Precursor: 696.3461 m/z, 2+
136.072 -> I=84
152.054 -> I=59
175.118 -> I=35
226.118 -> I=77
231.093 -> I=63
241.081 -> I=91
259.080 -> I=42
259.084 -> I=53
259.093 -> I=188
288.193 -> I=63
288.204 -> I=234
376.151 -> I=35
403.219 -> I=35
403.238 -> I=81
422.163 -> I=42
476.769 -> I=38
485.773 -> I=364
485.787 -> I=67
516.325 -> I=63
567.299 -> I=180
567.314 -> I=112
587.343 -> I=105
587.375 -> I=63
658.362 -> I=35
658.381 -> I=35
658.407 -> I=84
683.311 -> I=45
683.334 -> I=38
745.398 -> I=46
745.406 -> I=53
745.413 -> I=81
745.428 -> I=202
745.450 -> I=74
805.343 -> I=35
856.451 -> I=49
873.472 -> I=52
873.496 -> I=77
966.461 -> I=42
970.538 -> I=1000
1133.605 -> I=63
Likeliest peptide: EEYPQSAAIDLR
Probability: 99%
Modified residues: none | Monoisotopic mass: 1390.6729 Da | Precursor error: +3.4 ppm | Residues the ladder does not order: A8-I9
Explained peaks: 175.118 (y(1)), 288.204 (y(2)), 403.238 (y(3)), 587.343 (y(5)), 658.381 (y(6)), 745.413 (y(7)), 873.472 (y(8)), 970.538 (y(9)), 485.773 (y(9)²⁺), 1133.605 (y(10)), 567.299 (y(10)²⁺), 259.093 (b(2)), 422.163 (b(3)), 805.343 (b(7)), 856.451 (y(8)-NH3), 476.769 (y(9)-H2O²⁺), 241.081 (b(2)-H2O), 231.093 (a(2)), 226.118 (internal-PQ)

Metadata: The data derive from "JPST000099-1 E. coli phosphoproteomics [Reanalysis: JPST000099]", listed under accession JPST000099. Species sampled: Escherichia coli. Sample details: extract: phosphopeptide enrichment. The protein sample was treated with trypsin for digestion. Data were collected on TripleTOF 5600.